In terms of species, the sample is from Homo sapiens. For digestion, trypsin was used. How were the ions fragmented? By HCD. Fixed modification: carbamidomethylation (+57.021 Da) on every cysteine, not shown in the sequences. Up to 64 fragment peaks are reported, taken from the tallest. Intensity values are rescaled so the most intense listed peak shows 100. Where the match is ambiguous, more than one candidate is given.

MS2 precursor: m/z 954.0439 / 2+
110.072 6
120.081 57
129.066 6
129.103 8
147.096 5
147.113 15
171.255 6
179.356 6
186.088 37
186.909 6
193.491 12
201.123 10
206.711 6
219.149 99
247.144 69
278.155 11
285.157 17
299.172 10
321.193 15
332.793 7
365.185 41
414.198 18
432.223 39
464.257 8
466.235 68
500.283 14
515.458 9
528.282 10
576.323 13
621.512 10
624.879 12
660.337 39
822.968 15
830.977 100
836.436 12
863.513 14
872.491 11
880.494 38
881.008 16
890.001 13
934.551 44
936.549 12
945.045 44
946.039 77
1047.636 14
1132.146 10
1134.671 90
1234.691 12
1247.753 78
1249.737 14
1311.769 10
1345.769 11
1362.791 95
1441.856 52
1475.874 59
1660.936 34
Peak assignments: y1 +K = 147.113, y2 +M = 278.155, y3 +S = 365.185, y4 +T = 466.235, y7 +RLK = 863.513, y8 +A = 934.551, y9 +I = 1047.636, y10 +S = 1134.671, y11 +I = 1247.753, y12 +D = 1362.791, y13 +L = 1475.874, y15 +GQ = 1660.936, y15(2+) = 830.977, b2 +FV = 247.144, b4 +GQ = 432.223, b6 +LD = 660.337, b13 = 1441.856, y1-H2O = 129.103, y5-H2O = 576.323, b5-NH3 = 528.282, a2 = 219.149, prec-H2O(2+) = 945.045, int GQ = 186.088, int IS = 201.123, int VGQ = 285.157, int GQL = 299.172, int GQLD = 414.198, immonium F = 120.081
Leading candidate: FVGQLDISIARLKTSMK
Posterior probability: 99%
Modified residues: none; Intensity explained: 76%; Residues whose order the peaks leave open: F1-V2, G3-Q4, R11-K13